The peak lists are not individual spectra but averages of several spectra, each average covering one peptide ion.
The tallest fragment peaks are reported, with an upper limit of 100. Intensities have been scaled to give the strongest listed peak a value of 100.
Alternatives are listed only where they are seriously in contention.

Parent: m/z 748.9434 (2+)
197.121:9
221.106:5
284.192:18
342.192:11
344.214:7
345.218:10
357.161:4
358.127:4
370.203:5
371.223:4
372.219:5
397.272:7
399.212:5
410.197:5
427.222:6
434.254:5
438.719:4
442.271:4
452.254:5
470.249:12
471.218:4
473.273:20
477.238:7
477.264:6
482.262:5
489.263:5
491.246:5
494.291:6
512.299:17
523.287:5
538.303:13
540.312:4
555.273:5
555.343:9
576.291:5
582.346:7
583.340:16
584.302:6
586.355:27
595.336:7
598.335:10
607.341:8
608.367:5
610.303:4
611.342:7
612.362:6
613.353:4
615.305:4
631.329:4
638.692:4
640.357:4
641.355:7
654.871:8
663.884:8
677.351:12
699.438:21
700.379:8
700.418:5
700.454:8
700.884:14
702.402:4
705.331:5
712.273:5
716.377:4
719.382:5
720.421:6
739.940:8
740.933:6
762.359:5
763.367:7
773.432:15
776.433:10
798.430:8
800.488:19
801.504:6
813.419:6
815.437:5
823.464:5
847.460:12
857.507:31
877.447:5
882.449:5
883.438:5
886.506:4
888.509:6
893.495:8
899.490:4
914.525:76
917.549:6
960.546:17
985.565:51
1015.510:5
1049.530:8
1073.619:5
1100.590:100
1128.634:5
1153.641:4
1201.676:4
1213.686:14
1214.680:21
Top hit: GLLLDAGGTLLQVAR
Posterior probability: 0.99
Theoretical neutral mass: 1495.8722 Da; Matched intensity: 54%; Bond coverage: 12 of 14
Peaks accounted for:
- y_11, 1100.590
- y_9, 914.525
- y_10, 985.565
- y_8, 857.507
- y_5, 586.355
- y_6, 699.438
- y_4, 473.273
- y_7, 800.488
- b_3, 284.192
- b_5, 512.299
- b_6, 583.340
- y_12, 1213.686
- internal LLD, 342.192
- y_12-H2O^2, 598.335
- y_3, 345.218
- a_6, 555.343
- y_13^2, 663.884
- b_9, 798.430
- y_12^2, 607.341
- y_13-H2O^2, 654.871
- b_10-H2O, 893.495
- prec-H2O^2, 739.940
- b_4, 397.272
- b_5-H2O, 494.291
- y_14^2, 720.421
- y_7 13C, 801.504
- a_7, 612.362
- b_7, 640.357

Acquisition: Sample species: Zea mays. Which fragmentation method? CID.